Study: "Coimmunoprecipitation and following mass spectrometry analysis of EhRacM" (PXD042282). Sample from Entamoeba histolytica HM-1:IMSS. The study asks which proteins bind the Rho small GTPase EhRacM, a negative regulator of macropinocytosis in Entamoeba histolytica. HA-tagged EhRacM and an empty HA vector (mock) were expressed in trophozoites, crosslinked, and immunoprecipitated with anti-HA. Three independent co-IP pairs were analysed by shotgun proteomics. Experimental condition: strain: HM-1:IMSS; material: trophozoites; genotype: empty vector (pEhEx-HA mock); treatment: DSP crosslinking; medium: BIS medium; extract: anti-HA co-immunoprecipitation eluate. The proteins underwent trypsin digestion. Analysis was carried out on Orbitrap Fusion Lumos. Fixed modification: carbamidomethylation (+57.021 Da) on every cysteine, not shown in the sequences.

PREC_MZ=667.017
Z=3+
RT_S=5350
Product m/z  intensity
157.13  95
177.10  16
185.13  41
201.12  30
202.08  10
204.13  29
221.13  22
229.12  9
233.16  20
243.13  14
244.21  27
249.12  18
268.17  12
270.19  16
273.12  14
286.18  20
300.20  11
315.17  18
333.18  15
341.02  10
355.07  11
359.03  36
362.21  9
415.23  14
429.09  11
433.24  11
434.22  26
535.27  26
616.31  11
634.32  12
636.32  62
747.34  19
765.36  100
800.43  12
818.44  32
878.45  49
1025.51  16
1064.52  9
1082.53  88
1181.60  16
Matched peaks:
y_7	765.36
a_2	157.13
y_10	1082.53
y_6	636.32
y_8	878.45
b_2	185.13
b_8	818.44
int. LS	201.12
y_2	204.13
y_5	535.27
y_4	434.22
int. TF-CO	221.13
b_3	286.18
int. TF	249.12
y_3-H2O	315.17
y_9	1025.51
y_11	1181.60
y_3	333.18
int. IE	243.13
int. SNA	273.12
b_4-H2O	415.23
b_3-H2O	268.17
b_8-H2O	800.43
b_4	433.24
int. SN	202.08
y_10-H2O	1064.52
int. ITF	362.21
Proposed sequence: AITFLSNAVGFIETTTEGK
Match probability: 99%
Modifications: none; Backbone bonds with an ion: 13 of 18; From protein: HEAT repeat domain containing protein (EHI_064450, C4M0B4); Protein positions: 186-204; Observed mass: 1998.029 Da; Order taken from the database: A1-I2, L5-A8, G18-K19